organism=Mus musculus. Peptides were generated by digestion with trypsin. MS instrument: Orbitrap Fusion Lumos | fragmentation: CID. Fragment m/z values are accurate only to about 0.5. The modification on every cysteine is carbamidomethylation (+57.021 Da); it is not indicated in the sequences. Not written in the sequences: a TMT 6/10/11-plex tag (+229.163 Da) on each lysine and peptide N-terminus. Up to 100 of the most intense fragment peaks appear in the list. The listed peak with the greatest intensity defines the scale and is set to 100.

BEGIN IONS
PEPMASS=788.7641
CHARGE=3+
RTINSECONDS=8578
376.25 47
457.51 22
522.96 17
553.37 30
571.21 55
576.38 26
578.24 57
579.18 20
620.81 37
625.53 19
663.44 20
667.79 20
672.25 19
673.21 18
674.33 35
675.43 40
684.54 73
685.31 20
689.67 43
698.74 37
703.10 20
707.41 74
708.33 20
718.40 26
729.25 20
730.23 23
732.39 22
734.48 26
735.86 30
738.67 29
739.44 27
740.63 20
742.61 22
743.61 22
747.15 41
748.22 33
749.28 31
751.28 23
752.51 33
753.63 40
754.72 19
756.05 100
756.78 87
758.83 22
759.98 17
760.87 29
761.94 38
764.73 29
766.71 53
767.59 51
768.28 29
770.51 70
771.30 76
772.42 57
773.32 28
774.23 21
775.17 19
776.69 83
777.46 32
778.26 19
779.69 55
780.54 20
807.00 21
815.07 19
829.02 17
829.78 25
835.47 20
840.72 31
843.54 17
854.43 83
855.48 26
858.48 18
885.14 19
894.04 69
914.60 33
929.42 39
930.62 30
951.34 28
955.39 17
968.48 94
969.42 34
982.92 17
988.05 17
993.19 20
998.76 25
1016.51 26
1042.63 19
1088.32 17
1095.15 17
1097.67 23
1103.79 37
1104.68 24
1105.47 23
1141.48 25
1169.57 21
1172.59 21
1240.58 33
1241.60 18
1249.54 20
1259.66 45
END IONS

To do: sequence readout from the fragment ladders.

The precursor appears at m/z 788.7641 with charge 3+; its neutral mass is 2363.270 Da.

Series: y; read from: C-terminus; start: water plus a proton (19.018):
y1 376.25: +357.23 = K(+229.16)
y3 578.24: +201.99 = a gap consistent with A + M, or D + S, or T + T
y4 707.41: +129.17 = E
y5 854.43: +147.02 = F
y6 968.48: +114.05 = N
y ion 1249.54: +281.06 = an unread stretch
How far from the last y ion to MH+? 1114.74 = an unread stretch

The b ions, taken from the N-terminus, build up from a proton (1.007):
b ion 684.54: +683.53 = a gap consistent with K(+229.16) + P, after taking off the terminal +229.16
b ion 858.48: +173.94 = a mass that would fit S + S
b ion 929.42: +70.94 = A
b ion 1016.51: +87.09 = S
b ion 1172.59: +156.08 = a gap consistent with R, or G + V
b ion 1259.66: +87.07 = S

Across the two ladders, b 1016.51 to the complement of y 1249.54: 99.24 = V
Across the two ladders, b 1172.59 to the complement of y 1249.54: 56.84 = G
Across the two ladders, b 1259.66 to the complement of y 968.48: 137.15 = H

These singly charged ions give only part of the sequence: {683.53}{173.94}ASVGSHNFE{201.99}K.

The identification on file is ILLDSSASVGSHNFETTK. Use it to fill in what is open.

683.53: [+229.1629]-ILLD, 683.442 by calculation
173.94: SS, 174.064 by calculation
201.99: TT, 202.095 by calculation
The peptide's calculated mass is 2363.274 Da.

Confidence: confident
Marked peaks:
376.25  y1
578.24  y3
579.18  y3 M+1
625.53  y9 2+
684.54  b4
698.74  b12 2+
707.41  y4
708.33  y4 M+1
718.40  y11 2+
756.05  b13 2+
840.72  y14 2+
854.43  y5
855.48  y5 M+1
858.48  b6
894.04  b15 2+
929.42  b7
968.48  y6
969.42  y6 M+1
1016.51  b8
1172.59  b10
1249.54  y9
1259.66  b11